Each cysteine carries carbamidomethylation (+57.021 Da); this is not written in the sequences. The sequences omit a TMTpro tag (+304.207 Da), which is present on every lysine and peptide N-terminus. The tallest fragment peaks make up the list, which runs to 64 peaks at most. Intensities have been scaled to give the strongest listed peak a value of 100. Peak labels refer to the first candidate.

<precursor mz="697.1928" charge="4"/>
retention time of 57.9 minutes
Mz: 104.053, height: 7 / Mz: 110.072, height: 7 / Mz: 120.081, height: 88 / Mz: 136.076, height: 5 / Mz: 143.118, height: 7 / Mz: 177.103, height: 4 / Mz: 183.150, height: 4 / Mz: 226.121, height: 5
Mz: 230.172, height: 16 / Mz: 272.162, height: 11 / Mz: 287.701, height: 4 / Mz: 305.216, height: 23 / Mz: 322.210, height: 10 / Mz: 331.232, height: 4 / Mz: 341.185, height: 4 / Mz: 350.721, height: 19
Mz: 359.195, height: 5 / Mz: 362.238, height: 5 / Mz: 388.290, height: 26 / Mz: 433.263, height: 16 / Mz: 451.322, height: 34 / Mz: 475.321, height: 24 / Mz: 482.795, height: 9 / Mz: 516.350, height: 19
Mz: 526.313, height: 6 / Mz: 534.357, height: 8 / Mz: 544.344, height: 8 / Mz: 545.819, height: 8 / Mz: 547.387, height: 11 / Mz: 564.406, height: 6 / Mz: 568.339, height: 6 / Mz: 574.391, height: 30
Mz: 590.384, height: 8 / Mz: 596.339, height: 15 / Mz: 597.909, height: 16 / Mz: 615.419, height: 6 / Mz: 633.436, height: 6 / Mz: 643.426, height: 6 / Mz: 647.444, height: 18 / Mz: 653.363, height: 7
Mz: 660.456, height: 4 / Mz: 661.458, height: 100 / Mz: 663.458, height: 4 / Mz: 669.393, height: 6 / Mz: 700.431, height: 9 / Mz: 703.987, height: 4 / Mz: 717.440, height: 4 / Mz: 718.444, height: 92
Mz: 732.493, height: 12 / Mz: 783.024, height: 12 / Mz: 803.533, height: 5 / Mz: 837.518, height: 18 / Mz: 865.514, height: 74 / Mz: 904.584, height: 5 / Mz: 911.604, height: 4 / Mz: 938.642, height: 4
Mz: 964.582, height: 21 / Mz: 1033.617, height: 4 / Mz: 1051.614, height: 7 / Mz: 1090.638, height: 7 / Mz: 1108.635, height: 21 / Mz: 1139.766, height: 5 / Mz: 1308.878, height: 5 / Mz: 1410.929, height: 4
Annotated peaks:
m/z 451.322: y1
m/z 564.406: y2
m/z 661.458: y3
m/z 331.232: y3(2+)
m/z 547.387: y4(2+)
m/z 597.909: y5(2+)
m/z 647.444: y6(2+)
m/z 703.987: y7(2+)
m/z 732.493: y8(2+)
m/z 783.024: y9(2+)
m/z 362.238: b1
m/z 475.321: b2
m/z 574.391: b3
m/z 718.444: b5
m/z 865.514: b6
m/z 964.582: b7
m/z 1051.614: b8
m/z 1108.635: b9
m/z 700.431: b5-18
m/z 837.518: a6
m/z 272.162: internal GIT
m/z 359.195: internal SGIT
m/z 516.350: internal TK-18
m/z 534.357: internal TK
m/z 120.081: immonium F
m/z 305.216: whole tag
Suggested sequence: GLVSGFVSGITGIVTKPIK
Conf.: 0.99
Other contenders: none
Mods: only the fixed ones
Formula: C111[13C]21H224N24[15N]6O33
Monoisotopic mass: 2784.7299 Da
Backbone bonds with an ion: 17 of 18
Order not shown by the fragments: S4-G5

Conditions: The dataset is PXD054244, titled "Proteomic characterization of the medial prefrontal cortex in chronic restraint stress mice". The material is from Mus musculus. Conditions of this sample: material: medial prefrontal cortex. enzyme=trypsin. Mass spectrometer: Orbitrap Fusion Lumos.